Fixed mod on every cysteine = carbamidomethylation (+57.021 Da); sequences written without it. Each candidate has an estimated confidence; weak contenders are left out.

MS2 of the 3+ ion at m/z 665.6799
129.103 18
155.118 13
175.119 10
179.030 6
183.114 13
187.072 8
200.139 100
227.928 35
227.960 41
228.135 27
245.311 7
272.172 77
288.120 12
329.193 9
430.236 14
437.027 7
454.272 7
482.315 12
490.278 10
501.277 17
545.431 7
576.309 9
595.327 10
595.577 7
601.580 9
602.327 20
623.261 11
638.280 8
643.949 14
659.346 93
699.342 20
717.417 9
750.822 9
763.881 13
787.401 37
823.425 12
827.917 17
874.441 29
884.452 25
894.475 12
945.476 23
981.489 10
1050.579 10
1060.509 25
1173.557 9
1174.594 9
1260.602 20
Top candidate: NILEKHSLDASQGTATGPR
Probability correct: 99%
Precursor error: -0.1 ppm; Intensity explained: 62%; Cleavages seen: 15 of 18; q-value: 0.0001; Protein: Pyruvate dehydrogenase protein X component, mitochondrial (Pdhx, Q8BKZ9); Position in protein: 190-208; Protein's organism: Mus musculus; Order not fixed by the main ion series: N1-I2, E4-K5, S7-L8
Fragment annotation:
y1 175.119
int. DA 187.072
a2 200.139
b2 228.135
y2 272.172
y3 329.193
y4 430.236
y5 501.277
y6 602.327
y7 659.346
y14++ 699.342
y8 787.401
y16++ 827.917
y9 874.441
y17++ 884.452
y10 945.476
y11 1060.509
y13 1260.602

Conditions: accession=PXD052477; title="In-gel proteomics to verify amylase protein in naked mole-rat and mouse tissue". Species listed for the study: Mus musculus and Heterocephalus glaber. Experimental condition: extract: in-gel tryptic digest. Digestion: trypsin. Acquired on Orbitrap Exploris 480 with HCD.